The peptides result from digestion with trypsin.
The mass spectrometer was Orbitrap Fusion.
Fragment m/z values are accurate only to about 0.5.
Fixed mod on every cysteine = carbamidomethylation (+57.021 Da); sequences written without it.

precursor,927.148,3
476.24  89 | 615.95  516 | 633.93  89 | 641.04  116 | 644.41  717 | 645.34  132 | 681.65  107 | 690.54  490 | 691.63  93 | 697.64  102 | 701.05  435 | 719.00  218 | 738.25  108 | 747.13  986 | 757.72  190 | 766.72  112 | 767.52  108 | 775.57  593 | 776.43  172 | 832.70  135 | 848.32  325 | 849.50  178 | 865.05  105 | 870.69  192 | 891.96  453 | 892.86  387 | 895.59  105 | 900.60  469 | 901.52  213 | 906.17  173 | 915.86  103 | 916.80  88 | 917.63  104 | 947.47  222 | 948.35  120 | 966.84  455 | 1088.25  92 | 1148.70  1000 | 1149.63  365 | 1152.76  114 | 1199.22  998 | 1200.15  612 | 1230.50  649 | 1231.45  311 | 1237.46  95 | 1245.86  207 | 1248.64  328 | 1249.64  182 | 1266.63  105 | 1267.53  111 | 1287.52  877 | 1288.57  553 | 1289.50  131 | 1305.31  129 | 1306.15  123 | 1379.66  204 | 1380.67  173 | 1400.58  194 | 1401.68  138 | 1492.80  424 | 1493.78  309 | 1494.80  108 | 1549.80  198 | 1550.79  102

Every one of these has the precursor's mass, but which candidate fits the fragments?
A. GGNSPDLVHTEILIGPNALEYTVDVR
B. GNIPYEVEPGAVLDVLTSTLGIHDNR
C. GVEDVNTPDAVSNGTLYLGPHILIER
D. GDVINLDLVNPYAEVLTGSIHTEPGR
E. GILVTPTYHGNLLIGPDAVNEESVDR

Best fit: E
A count of matched b and y ions gives 2 for A, 3 for B, 1 for C, 2 for D and 28 for E.

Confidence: 0.99
Peak assignments: 476.24: y4, 615.95: y11^2+, 633.93: b12^2+, 644.41: y12^2+, 690.54: b13^2+, 701.05: y13^2+, 747.13: b14^2+, 757.72: y14^2+, 775.57: b15^2+, 848.32: y7, 849.50: y7 13C, 870.69: y24^3+ or y16^2+, 947.47: y8, 948.35: y8 13C, 966.84: b19^2+, 1088.25: b21^2+, 1148.70: y21^2+, 1152.76: b22^2+, 1199.22: y22^2+, 1230.50: y11, 1231.45: y11 13C, 1245.86: b24^2+, 1248.64: y23^2+ or b12-H2O, 1266.63: b12, 1287.52: y12, 1288.57: y12 13C, 1305.31: y24^2+, 1379.66: b13, 1380.67: b13 13C, 1400.58: y13, 1401.68: y13 13C, 1492.80: b14, 1493.78: b14 13C, 1549.80: b15, 1550.79: b15 13C